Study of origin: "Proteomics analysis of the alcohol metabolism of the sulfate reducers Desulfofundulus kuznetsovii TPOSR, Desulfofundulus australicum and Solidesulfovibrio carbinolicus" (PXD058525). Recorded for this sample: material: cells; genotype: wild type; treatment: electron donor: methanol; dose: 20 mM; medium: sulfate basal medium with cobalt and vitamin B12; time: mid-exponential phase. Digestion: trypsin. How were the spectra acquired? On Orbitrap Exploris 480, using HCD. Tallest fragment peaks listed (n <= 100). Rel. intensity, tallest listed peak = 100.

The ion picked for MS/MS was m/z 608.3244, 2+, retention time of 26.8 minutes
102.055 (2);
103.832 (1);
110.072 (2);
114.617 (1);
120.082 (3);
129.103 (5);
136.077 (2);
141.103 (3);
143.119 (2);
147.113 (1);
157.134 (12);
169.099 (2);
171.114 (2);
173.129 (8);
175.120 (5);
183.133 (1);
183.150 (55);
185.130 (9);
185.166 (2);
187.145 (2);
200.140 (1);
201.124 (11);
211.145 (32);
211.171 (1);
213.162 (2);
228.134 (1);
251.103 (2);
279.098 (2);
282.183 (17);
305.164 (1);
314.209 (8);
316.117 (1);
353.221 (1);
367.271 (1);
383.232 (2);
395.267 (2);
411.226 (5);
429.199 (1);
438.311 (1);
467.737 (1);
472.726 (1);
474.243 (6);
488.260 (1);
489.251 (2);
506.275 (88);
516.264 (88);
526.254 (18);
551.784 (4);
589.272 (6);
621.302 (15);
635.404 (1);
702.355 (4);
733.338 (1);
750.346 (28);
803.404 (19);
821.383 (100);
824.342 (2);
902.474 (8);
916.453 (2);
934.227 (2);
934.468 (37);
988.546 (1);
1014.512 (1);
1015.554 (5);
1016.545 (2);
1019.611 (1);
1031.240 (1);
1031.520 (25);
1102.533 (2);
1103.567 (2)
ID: LAPLAEDPSFR (firm)
Modified residues: none
Chemical formula: C55H86N14O17
Precursor mass error: +3.9 ppm
Matched intensity: 82%
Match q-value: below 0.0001
Source protein: Alpha-1,4 glucan phosphorylase (C3Y92_18205, A0A4P6HP61)
Measured neutral mass: 1214.634 Da
Residues the ladder does not order: P8-F10
Identified fragments: y1 at 175.120; y4 at 506.275; y5 at 621.302; y6 at 750.346; y7 at 821.383; y8 at 934.468; y8++ at 467.737; y9 at 1031.520; y9++ at 516.264; y10++ at 551.784; b2 at 185.130; b3 at 282.183; b4 at 395.267; y2-NH3 at 305.164; y4-H2O at 488.260; y4-NH3 at 489.251; y8-H2O at 916.453; a2 at 157.134; a4 at 367.271; int(AP-CO) at 141.103; int(AP) at 169.099; int(PL-CO) at 183.150; int(PL) at 211.145; int(AED) at 316.117; int(APLA) at 353.221; int(PLAE) at 411.226; int(LAED) at 429.199; int(PLAED) at 526.254; imm. E at 102.055; imm. F at 120.082